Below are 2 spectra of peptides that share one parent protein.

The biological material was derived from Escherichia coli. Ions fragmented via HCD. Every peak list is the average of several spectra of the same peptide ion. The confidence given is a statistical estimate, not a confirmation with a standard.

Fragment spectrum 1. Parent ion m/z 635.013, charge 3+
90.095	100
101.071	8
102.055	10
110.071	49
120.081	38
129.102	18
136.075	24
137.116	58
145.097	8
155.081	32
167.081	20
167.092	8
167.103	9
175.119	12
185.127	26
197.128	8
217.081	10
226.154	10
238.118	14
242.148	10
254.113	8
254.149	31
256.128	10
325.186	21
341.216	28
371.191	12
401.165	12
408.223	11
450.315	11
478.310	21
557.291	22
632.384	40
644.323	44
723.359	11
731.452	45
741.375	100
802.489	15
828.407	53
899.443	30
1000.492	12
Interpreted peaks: 185.13: y1, 242.15: y2, 341.22: y3, 557.29: y5, 644.32: y6, 741.38: y7, 371.19: y7 2+, 828.41: y8, 899.44: y9, 1000.49: y10, 478.31: b4, 632.38: b6, 731.45: b7, 802.49: b8, 723.36: y7-H2O, 450.32: a4, 155.08: int(PG), 217.08: int(SE), 238.12: int(ASP-H2O), 254.15: int(PGV), 256.13: int(ASP), 325.19: int(PGVA), 401.17: int(PSSE), 102.06: immonium E
Proposed peptide: K(+8.01)VEIPGVATTASPSSEVGR(+10.01)
Estimated probability: 99%

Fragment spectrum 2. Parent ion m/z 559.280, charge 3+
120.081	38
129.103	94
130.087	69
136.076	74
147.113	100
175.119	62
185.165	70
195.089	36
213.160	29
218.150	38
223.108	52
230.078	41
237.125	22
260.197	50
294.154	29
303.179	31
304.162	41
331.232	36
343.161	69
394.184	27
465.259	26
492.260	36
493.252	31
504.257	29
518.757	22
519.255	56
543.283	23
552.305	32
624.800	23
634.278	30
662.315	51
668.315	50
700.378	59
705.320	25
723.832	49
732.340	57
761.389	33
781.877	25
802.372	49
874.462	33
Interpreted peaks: 175.12: y1, 303.18: y3, 519.26: y5, 634.28: y6, 705.32: y7, 802.37: y8, 624.80: y12 2+, 668.32: y13 2+, 732.34: y14 2+, 781.88: y15 2+, 213.16: b2, 662.32: b6, 761.39: b7, 874.46: b8, 723.83: y14-NH3 2+, 185.17: a2
Proposed peptide: IVQSPDVIPADSEAGR plus a sodium ion in place of a proton (+21.982 Da), site not determined
Estimated probability: 99%

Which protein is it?
Protein YdgH (ydgH, P76177).

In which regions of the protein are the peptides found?
IVQSPDVIPADSEAGR (181-196), KVEIPGVATTASPSSEVGR (208-226).

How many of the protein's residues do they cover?
The peptides cover 35 of the 314 residues, i.e. 11%.